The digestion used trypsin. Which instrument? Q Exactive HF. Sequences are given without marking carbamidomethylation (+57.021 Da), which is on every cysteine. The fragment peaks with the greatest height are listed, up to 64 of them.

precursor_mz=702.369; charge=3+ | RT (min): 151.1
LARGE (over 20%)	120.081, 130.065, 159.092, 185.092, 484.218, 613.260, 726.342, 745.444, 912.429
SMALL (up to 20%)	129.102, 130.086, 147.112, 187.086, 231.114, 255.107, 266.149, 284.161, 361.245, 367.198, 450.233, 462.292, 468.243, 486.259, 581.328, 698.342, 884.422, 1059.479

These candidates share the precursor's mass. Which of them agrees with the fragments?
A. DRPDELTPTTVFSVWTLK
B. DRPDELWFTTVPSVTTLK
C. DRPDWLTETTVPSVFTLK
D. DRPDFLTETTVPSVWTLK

Option B: DRPDELWFTTVPSVTTLK. Per candidate, the matched b and y ions number 5 for A, 9 for B, 4 for C and 3 for D.

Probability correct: 99%
Matched peaks: immonium F = 120.081; y1-H2O = 129.102; y1-NH3 = 130.086; y1 = 147.112; immonium W = 159.092; internal PS = 185.092; b2-NH3 = 255.107; internal VPS-H2O = 266.149; internal VPS = 284.161; y3 = 361.245; y4 = 462.292; b4 = 484.218; internal PSVTT = 486.259; b5 = 613.260; a6 = 698.342; b6 = 726.342; y7 = 745.444; a7 = 884.422; b7 = 912.429; b8 = 1059.479